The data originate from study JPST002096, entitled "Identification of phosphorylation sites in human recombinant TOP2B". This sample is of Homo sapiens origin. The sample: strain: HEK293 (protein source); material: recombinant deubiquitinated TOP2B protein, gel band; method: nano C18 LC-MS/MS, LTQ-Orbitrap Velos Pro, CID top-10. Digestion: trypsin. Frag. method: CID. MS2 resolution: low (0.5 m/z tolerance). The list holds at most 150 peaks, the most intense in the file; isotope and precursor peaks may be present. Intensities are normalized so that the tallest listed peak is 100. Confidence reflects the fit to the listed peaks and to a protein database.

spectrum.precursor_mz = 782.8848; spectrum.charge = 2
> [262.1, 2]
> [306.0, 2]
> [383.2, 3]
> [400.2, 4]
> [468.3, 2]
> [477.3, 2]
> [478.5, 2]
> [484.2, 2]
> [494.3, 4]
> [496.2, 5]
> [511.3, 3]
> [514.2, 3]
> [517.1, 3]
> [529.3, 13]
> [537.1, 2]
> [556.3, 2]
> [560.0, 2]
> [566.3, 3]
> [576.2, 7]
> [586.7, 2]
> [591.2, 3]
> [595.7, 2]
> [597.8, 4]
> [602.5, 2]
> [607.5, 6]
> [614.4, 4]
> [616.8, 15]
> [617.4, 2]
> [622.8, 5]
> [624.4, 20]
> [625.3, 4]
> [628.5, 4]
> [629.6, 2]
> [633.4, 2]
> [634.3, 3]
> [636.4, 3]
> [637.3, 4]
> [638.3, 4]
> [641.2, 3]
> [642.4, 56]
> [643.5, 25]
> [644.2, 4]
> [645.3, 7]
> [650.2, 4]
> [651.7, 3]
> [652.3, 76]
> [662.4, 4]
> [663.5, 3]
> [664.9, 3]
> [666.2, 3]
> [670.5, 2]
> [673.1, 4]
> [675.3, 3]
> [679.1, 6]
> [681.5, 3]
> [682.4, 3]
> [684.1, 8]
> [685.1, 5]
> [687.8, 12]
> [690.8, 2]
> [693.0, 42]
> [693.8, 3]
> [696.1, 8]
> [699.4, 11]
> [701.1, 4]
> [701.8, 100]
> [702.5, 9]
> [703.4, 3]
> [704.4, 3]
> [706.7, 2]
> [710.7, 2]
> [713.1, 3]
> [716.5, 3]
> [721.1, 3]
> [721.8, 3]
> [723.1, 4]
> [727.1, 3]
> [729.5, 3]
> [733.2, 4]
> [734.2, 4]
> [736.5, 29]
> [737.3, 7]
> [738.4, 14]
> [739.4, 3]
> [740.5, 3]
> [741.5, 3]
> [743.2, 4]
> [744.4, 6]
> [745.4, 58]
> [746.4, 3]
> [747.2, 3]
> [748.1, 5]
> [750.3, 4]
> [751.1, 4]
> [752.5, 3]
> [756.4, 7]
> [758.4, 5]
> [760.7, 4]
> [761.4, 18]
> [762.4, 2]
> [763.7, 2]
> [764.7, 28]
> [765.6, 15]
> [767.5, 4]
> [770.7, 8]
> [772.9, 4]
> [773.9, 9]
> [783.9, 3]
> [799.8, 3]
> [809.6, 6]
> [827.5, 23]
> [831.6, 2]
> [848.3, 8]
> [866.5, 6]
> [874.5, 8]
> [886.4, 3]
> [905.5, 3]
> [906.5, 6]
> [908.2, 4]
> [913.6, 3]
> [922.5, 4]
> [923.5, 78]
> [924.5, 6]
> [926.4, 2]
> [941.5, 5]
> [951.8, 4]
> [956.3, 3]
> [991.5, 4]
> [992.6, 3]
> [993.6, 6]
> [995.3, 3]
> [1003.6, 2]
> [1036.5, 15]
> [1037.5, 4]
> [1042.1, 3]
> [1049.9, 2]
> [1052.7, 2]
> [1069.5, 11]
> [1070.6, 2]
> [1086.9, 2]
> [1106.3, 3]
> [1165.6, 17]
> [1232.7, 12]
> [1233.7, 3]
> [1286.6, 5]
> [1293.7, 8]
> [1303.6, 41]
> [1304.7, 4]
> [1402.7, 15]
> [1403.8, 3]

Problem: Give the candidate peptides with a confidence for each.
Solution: GTIQELGQNQYAVSG
Certainty: very strong
Close rivals: none close

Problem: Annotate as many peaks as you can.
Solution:
y3	262.1
b4-NH3	383.2
b4	400.2
y5	496.2
b5-H2O	511.3
b5	529.3
y6 or b6-H2O	624.4
b6	642.4
b6 isotope	643.5
b7-H2O	681.5
b7	699.4
y7	738.4
y7 isotope	739.4
prec-H2O^2	773.9
b8	827.5
y8-H2O	848.3
y8	866.5
y9	923.5
b9	941.5
y10	1036.5
y10 isotope	1037.5
b10	1069.5
b10 isotope	1070.6
y11	1165.6
b11	1232.7
b11 isotope	1233.7
b12-NH3	1286.6
y12	1293.7
b12	1303.6
b12 isotope	1304.7
b13	1402.7
b13 isotope	1403.8